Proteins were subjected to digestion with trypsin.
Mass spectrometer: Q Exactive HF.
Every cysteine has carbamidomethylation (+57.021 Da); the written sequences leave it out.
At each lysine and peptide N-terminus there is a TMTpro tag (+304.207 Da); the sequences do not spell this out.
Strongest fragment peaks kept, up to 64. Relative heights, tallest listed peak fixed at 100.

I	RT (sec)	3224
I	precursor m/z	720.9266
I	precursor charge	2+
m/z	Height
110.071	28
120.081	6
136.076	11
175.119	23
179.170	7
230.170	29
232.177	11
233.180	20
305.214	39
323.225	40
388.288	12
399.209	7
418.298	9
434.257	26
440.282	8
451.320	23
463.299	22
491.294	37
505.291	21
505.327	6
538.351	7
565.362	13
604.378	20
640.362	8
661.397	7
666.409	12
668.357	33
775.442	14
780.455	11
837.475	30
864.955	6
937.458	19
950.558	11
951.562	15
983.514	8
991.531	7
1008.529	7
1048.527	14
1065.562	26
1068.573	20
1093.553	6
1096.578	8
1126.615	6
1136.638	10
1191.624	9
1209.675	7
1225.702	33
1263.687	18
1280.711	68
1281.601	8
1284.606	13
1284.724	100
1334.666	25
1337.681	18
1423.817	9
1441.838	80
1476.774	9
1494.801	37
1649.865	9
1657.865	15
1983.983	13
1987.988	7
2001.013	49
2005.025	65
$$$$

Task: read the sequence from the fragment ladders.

Charge 2+ and m/z 720.9266 put the neutral mass of the precursor at 1439.839 Da.

The y series goes from the C-terminus, and its starting value is water plus a proton (19.018):
y1 451.320: +432.302 = K(+304.21)
y2 565.362: +114.042 = N
y3 666.409: +101.047 = T
y4 780.455: +114.046 = N
y5 837.475: +57.020 = G
y6 950.558: +113.083 = L/I
MH+ - last y ion: 490.29 = W with the terminal +304.21

b ions read from the N-terminal end; the starting point is a proton (1.007):
b1 491.294: +490.287 = W with the terminal +304.21
b2 604.378: +113.084 = L/I
b3 661.397: +57.019 = G
b4 775.442: +114.045 = N
The last b ion falls 647.39 short of MH+ minus water, which corresponds to unidentified residues

Matched peptide: WLGNTNK. Calculated mass: 1439.838 Da. Note that the steps do not separate L from I.

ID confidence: 99%
Marked peaks:
451.320 → y1
565.362 → y2
666.409 → y3
780.455 → y4
837.475 → y5
950.558 → y6
491.294 → b1
604.378 → b2
661.397 → b3
775.442 → b4
463.299 → a1
305.214 → tag ion